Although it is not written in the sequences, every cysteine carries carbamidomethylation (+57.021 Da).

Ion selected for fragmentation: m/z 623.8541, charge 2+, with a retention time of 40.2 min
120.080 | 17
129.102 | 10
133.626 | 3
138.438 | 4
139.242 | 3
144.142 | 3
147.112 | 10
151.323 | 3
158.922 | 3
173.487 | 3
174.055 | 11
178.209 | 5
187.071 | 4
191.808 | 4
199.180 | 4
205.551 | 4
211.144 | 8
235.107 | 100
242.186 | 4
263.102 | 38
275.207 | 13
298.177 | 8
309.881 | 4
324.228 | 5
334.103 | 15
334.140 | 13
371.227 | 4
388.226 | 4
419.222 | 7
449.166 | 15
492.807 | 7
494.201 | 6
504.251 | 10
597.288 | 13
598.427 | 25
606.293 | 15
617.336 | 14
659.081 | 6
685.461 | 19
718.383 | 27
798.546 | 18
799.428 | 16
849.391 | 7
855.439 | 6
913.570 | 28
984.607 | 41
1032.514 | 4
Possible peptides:
* DFADLSPLIKK	99%
Theoretical neutral mass: 1245.6969 Da | Precursor mass error: -2.6 ppm | Bond coverage: 7 of 10 | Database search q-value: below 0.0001 | Protein match: Uroporphyrinogen-III synthase (Fjoh_0556, A5FMI7) | Species: Flavobacterium johnsoniae | Measured neutral mass: 1245.694 Da | Residues whose order the peaks leave open: D1-F2, P7-I9
What each peak is:
120.080 | 17 <immonium F>
129.102 | 10 <y1-H2O>
133.626 | 3 <?>
138.438 | 4 <?>
139.242 | 3 <?>
144.142 | 3 <?>
147.112 | 10 <y1>
151.323 | 3 <?>
158.922 | 3 <?>
173.487 | 3 <?>
174.055 | 11 <?>
178.209 | 5 <?>
187.071 | 4 <int(AD)>
191.808 | 4 <?>
199.180 | 4 <?>
205.551 | 4 <?>
211.144 | 8 <int(PL)>
235.107 | 100 <a2>
242.186 | 4 <int(IK)>
263.102 | 38 <b2>
275.207 | 13 <y2>
298.177 | 8 <int(LSP)>
309.881 | 4 <?>
324.228 | 5 <int(PLI)>
334.103 | 15 <?>
334.140 | 13 <b3>
371.227 | 4 <?>
388.226 | 4 <?>
419.222 | 7 <?>
449.166 | 15 <b4>
492.807 | 7 <y9²⁺>
494.201 | 6 <?>
504.251 | 10 <?>
597.288 | 13 <?>
598.427 | 25 <y5>
606.293 | 15 <?>
617.336 | 14 <?>
659.081 | 6 <?>
685.461 | 19 <y6>
718.383 | 27 <?>
798.546 | 18 <y7>
799.428 | 16 <?>
849.391 | 7 <?>
855.439 | 6 <?>
913.570 | 28 <y8>
984.607 | 41 <y9>
1032.514 | 4 <?>

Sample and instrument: The sample was prepared from Flavobacterium johnsoniae UW101. Sample conditions: strain: UW101; extract: SDS-PAGE gel bands, trypsin digest. The enzyme used for digestion was trypsin. The spectra were recorded on Orbitrap Fusion Lumos.